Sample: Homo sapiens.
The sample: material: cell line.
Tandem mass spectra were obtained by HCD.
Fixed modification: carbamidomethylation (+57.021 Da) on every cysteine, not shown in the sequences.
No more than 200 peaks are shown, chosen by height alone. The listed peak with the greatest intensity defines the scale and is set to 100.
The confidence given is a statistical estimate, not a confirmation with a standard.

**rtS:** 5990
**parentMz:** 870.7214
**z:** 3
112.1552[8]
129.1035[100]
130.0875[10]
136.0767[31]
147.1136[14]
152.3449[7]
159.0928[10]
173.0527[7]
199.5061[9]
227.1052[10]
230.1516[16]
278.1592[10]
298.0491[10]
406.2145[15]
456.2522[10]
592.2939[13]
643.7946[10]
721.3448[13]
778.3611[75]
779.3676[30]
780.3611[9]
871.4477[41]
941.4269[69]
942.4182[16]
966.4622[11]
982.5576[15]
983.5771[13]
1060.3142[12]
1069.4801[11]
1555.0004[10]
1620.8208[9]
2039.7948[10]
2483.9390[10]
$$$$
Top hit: [+42.0106]-STCGLTKPETYCTQYGEWQMK
Est. probability: 0.90
Close rivals: none
Modified residues: acetylation on the N-terminus
Elemental formula: C112H168N28O38S3
Calculated monoisotopic mass: 2609.1236 Da
Intensity explained: 66%
Stretches of unproven order: S1-T13
Assigned peaks:
129.10,y1-H2O
130.09,y1-NH3
136.08,imm Y
147.11,y1
159.09,imm W
227.11,int. PE
230.15,int. TK
278.16,y2
406.21,y3
592.29,y4
721.34,y5
778.36,y6
779.37,y6 isotope
941.43,y7
1069.48,y8